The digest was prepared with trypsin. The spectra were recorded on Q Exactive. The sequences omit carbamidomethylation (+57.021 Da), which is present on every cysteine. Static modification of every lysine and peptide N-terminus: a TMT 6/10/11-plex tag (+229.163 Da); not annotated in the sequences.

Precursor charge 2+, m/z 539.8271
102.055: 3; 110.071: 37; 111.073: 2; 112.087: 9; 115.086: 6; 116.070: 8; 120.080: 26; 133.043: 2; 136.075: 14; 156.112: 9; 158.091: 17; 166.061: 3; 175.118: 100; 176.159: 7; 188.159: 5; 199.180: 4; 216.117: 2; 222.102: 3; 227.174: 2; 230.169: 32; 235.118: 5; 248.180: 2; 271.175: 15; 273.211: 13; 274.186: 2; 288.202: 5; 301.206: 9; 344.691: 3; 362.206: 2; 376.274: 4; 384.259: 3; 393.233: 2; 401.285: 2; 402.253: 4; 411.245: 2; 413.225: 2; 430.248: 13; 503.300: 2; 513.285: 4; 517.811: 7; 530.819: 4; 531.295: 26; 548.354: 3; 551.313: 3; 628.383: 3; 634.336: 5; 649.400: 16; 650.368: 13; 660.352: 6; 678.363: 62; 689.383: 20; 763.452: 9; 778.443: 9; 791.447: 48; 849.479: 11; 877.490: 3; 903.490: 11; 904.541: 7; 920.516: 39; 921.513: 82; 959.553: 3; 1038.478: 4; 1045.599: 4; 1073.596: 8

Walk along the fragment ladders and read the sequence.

Since the precursor at m/z 539.8271 has charge 2+, its neutral mass is 1077.640 Da.

y series, reading in from the C-terminus, initial value water plus a proton (19.018):
y1 175.118: +156.100 = R
y2 288.202: +113.084 = L/I
y3 401.285: +113.083 = L/I
y4 548.354: +147.069 = F
y5 649.400: +101.046 = T
y6 778.443: +129.043 = E
From the last y ion to the intact peptide (MH+): 300.20 = A with the terminal +229.16

The b ladder begins at 1.007 (a proton) and is read from the N-terminus:
b1 301.206: +300.199 = A with the terminal +229.16
b2 430.248: +129.042 = E
b3 531.295: +101.047 = T
b4 678.363: +147.068 = F
b5 791.447: +113.084 = L/I
Beyond the last b ion, up to the whole peptide (MH+, less water): 269.19 = a gap that may be L/I + R (this step gives no order)

The spectrum is assigned to AETFLLR, calculated mass 1077.639 Da. These steps cannot tell L from I.

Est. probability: 99%
Peak labels:
mz,ion
102.055,E immonium
112.087,R-NH3 immonium
120.080,F immonium
158.091,y1-NH3
175.118,y1
199.180,int(LL-CO)
227.174,int(LL)
230.169,whole tag
271.175,y2-NH3
273.211,a1
288.202,y2
301.206,b1
362.206,int(TFL)
384.259,y3-NH3
401.285,y3
402.253,a2
430.248,b2
503.300,a3
513.285,b3-H2O
530.819,prec-H2O^2
531.295,b3
548.354,y4
649.400,y5
650.368,a4
660.352,b4-H2O
678.363,b4
763.452,a5
778.443,y6
791.447,b5